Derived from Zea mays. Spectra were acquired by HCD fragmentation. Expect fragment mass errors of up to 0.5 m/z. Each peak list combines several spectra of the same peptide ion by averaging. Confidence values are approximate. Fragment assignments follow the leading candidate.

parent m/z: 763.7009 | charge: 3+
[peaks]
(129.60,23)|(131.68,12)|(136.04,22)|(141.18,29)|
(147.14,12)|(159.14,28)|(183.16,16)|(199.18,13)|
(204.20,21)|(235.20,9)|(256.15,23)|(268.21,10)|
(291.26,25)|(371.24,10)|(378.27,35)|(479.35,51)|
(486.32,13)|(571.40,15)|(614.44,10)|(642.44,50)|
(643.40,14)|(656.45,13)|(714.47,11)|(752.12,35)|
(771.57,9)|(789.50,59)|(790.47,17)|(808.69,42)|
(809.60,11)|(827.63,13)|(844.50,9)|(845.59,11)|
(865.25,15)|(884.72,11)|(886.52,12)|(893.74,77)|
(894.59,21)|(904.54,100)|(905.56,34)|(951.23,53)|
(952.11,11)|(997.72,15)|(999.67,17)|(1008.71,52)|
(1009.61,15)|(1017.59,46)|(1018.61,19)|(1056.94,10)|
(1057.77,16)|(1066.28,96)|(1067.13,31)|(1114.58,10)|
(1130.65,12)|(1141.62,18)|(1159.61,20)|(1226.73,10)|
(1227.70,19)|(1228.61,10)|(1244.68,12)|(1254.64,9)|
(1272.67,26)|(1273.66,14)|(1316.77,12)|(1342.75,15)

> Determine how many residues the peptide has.
The peptide is 21 residues long.

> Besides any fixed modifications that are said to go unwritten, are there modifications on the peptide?
Modifications to report: none.

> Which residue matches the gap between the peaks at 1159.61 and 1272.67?
Peak-to-peak difference 113.06; matches leucine or isoleucine (L/I), residue mass 113.08.

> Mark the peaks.
147.14: y(1) +K, 204.20: y(2) +G, 291.26: y(3) +S, 378.27: y(4) +S, 479.35: y(5) +T, 642.44: y(6) +Y, 789.50: y(7) +F, 904.54: y(8) +D, 1017.59: y(9) +I, 1130.65: y(10) +L, 752.12: y(13)²⁺ +RES, 808.69: y(14)²⁺ +I, 865.25: y(15)²⁺ +L, 893.74: y(16)²⁺ +G, 951.23: y(17)²⁺ +D, 1008.71: y(18)²⁺ +D, 1066.28: y(19)²⁺ +D, 159.14: b(2) +GT, 1159.61: b(11), 1272.67: b(12) +L, 886.52: y(8)-H2O, 884.72: y(16)-H2O²⁺, 141.18: b(2)-H2O, 256.15: b(3)-H2O, 371.24: b(4)-H2O, 486.32: b(5)-H2O, 1141.62: b(11)-H2O, 1254.64: b(12)-H2O, 136.04: imm Y, 643.40: y(6) iso1, 790.47: y(7) iso1, 905.56: y(8) iso1, 1018.61: y(9) iso1, 1273.66: b(12) iso1

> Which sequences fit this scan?
1. GTDDDGLIRESLIDFYTSSGK (confident)

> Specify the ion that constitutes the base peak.
m/z 904.54 is due to y(8), that is, the last 8 residues (DFYTSSGK), charge 1+.

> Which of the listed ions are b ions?
b2, b11 and b12.